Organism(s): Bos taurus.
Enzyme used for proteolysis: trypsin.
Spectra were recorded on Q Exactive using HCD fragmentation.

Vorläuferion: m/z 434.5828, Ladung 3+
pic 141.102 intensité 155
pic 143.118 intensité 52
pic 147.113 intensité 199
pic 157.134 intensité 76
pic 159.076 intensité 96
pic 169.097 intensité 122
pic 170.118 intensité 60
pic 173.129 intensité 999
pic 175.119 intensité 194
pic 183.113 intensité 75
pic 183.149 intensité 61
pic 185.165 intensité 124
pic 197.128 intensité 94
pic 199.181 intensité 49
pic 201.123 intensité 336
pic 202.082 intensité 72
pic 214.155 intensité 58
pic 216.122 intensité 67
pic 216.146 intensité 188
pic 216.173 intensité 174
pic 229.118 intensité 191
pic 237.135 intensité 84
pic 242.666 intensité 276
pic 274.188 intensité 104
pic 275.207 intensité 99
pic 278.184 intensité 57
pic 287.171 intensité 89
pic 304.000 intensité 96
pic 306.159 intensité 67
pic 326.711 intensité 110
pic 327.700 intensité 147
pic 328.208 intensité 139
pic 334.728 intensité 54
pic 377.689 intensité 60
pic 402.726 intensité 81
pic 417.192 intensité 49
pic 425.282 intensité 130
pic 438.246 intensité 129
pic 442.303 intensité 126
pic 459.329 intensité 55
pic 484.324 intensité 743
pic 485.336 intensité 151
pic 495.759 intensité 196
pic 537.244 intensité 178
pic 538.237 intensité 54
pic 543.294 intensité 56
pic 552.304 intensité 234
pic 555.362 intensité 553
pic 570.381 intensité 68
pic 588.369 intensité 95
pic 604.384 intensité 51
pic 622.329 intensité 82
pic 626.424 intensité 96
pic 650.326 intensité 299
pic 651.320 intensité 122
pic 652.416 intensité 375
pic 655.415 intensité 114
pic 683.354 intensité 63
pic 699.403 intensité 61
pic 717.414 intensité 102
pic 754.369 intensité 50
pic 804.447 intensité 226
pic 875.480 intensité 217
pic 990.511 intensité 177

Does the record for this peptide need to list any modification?
None to report.

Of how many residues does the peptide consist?
12 amino acid residues.

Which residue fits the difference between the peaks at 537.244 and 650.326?
Spacing 113.082 -> leucine or isoleucine (L/I), residue mass 113.084.

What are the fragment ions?
175.12,y1
237.14,b2
242.67,y4²⁺
274.19,y2
278.18,y5²⁺
326.71,y6²⁺
484.32,y4
537.24,b5
555.36,y5
622.33,a6
650.33,b6
652.42,y6

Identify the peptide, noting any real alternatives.
VHNEGLPAPIVR - 99%
Probable second peptide in the scan: SLLDASEEAIKK, 3+, precursor 435.24. Ions: y1 147.11, b2 201.12, y2 275.21, y4 459.33, y5 588.37, y6 717.41, y7 804.45, y8 875.48, y9 990.51